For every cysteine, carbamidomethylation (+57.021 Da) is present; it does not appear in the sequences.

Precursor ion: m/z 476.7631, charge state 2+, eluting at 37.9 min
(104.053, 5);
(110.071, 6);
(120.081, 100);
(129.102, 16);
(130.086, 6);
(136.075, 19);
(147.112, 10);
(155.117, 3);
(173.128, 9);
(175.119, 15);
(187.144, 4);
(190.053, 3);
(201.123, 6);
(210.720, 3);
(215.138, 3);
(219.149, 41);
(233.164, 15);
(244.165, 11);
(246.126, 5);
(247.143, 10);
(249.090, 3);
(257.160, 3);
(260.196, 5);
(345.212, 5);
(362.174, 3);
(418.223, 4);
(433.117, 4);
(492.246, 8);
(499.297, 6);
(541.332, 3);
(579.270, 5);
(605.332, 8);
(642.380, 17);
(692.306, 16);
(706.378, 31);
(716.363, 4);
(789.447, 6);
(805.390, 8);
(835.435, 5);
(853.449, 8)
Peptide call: VFTIM[+15.9949]TPK (99%)
Modified residues: oxidation on M5; Theoretical neutral mass: 951.5099 Da; Bonds covered: 7 of 7; From protein: Uncharacterized protein LOC116295620 isoform X1 (LOC116295620, A0A6P8I381); Position in protein: 99-106
Ions assigned: 104.05 (M immonium), 120.08 (F immonium), 129.10 (y1-H2O), 130.09 (y1-NH3), 147.11 (y1), 187.14 (internal-TI-CO), 215.14 (internal-TI), 219.15 (a2), 244.17 (y2), 247.14 (b2), 249.09 (internal-M[+15.9949]T), 345.21 (y3), 362.17 (internal-TIM[+15.9949]), 418.22 (y7-H2O^2), 492.25 (y4), 541.33 (y5-CH4SO), 605.33 (y5), 642.38 (y6-CH4SO), 706.38 (y6), 789.45 (y7-CH4SO), 835.44 (y7-H2O), 853.45 (y7)

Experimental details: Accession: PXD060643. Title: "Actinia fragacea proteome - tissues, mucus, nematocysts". The sample was obtained from Actinia fragacea. For digestion, trypsin was used. Mass spectrometer used: Q Exactive HF.